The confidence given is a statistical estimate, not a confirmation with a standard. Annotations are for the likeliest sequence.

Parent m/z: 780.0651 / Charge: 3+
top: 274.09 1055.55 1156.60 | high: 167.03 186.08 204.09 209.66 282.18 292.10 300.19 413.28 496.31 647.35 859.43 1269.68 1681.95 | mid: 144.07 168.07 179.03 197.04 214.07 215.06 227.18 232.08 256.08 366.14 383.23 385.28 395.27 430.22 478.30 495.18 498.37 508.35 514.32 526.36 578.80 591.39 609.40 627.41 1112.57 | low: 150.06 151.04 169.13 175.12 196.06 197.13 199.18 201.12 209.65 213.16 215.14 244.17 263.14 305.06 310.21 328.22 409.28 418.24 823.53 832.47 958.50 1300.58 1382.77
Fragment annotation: 144.07 HexNAc fragment, 168.07 HexNAc-2H2O, 169.13 PV-CO internal, 175.12 y1, 186.08 HexNAc-H2O, 197.13 PV internal, 199.18 LI-CO internal, 201.12 b2, 204.09 HexNAc, 213.16 VL internal, 215.14 IT internal, 227.18 LI internal, 274.09 NeuAc-H2O, 282.18 b3-H2O, 292.10 NeuAc, 300.19 b3, 310.21 LIT-H2O internal, 328.22 LIT internal, 366.14 HexHexNAc, 385.28 a4, 395.27 b4-H2O, 413.28 b4, 418.24 y4, 430.22 y8^2, 498.37 a5, 508.35 b5-H2O, 526.36 b5, 578.80 y11^2, 609.40 b6-H2O, 627.41 b6, 647.35 y6, 823.53 b8, 859.43 y8, 958.50 y9, 1055.55 y10, 1156.60 y11, 1269.68 y12, 1382.77 y13, 1681.95 Y0
Leading candidate: LSVLITPVPDTQAATR with O-linked sugar of composition HexNAc1Hex1NeuAc1 (+656.228 Da); the site is not settled
Probability correct: 90%

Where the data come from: Organism(s): Mus musculus. Conditions of this sample: material: cerebrospinal fluid. Digestion was done with trypsin. Instrument used: Q Exactive HF. Fragmentation used: HCD.